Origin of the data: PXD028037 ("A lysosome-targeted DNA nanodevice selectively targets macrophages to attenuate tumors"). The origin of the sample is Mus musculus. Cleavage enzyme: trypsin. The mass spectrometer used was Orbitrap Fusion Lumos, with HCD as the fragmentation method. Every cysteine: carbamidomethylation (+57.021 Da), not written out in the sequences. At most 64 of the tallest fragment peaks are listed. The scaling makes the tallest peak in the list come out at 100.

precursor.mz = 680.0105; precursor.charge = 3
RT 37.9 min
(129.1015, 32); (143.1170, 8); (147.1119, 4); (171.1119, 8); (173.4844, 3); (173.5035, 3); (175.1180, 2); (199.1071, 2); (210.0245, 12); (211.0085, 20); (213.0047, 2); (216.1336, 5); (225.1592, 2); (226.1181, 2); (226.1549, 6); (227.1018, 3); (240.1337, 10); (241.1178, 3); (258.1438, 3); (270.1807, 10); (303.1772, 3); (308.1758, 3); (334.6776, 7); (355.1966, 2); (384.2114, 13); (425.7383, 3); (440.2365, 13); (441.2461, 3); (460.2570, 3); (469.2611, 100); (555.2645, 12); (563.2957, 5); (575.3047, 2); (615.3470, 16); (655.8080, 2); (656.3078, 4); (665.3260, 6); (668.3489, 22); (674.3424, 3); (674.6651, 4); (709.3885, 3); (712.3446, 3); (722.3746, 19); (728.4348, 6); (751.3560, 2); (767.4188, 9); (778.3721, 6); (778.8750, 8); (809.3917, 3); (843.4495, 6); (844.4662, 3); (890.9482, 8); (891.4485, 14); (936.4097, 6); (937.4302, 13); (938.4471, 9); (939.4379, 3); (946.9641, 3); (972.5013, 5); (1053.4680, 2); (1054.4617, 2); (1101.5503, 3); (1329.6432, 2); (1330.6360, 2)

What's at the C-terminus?
Residue: lysine (K).

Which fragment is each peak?
y1-H2O 129.1015
y1 147.1119
b2-H2O 240.1337
b2-NH3 241.1178
b2 258.1438
y5^2+ 308.1758
b3 355.1966
y5 615.3470
b11^2+ 655.8080
y11-H2O^2+ 656.3078
y11^2+ 665.3260
parent-NH3^3+ 674.3424
b6 709.3885
b12^2+ 712.3446
y6 728.4348
y13^2+ 778.3721
y13^2+ 13C 778.8750
y7 843.4495
y15^2+ 890.9482
y15^2+ 13C 891.4485
y16-NH3^2+ 946.9641
y8 972.5013
y9 1101.5503
y11 1329.6432
y11 13C 1330.6360

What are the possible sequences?
KEPKPEPMEEDLPENKK
P(correct): 99%

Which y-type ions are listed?
y1, y5, y6, y7, y8, y9, y11, y13 and y15.

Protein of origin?
Stress-induced-phosphoprotein 1 (Stip1, Q60864), residues 207 to 223.

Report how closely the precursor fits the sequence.
theoretical_mz=680.0102; error=+0.4 ppm.